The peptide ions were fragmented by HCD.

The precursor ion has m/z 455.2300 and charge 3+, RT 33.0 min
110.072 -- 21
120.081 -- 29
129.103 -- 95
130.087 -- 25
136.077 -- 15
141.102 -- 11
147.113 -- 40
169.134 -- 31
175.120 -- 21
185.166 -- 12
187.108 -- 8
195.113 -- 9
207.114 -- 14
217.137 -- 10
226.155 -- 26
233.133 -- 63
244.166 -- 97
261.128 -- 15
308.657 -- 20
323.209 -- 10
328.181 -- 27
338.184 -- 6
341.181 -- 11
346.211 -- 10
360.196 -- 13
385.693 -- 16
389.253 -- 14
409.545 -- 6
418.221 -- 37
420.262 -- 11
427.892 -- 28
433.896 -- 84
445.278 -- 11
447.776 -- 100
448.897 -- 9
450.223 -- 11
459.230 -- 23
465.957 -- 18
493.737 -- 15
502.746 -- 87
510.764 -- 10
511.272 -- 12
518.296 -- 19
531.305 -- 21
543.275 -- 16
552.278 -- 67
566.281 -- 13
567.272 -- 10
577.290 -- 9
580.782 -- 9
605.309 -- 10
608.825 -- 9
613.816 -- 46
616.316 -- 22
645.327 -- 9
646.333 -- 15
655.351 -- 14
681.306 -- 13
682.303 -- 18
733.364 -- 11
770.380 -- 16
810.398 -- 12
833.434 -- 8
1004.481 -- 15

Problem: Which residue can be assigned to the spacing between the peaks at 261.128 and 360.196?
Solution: Spacing 99.068 -> valine (V), residue mass 99.068.

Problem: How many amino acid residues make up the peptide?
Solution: 11 residues long.

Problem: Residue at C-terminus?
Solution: K, lysine.

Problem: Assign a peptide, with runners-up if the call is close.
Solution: M[Oxidation]LVSFDHENKK
Estimated confidence: secure, 99%

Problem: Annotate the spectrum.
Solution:
110.072	imm. H
120.081	imm. F
129.103	y1-H2O
130.087	y1-NH3
147.113	y1
233.133	a2
261.128	b2
328.181	y5^2
360.196	b3
385.693	y6^2
389.253	y3
433.896	p-CH4SO^3
450.223	y7-H2O^2
459.230	y7^2
493.737	y8-H2O^2
502.746	y8^2
518.296	y4
543.275	y9-H2O^2
552.278	y9^2
608.825	y10^2
645.327	b6-CH4SO
655.351	y5
770.380	y6
1004.481	y8

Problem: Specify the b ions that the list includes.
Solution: b2 and b3.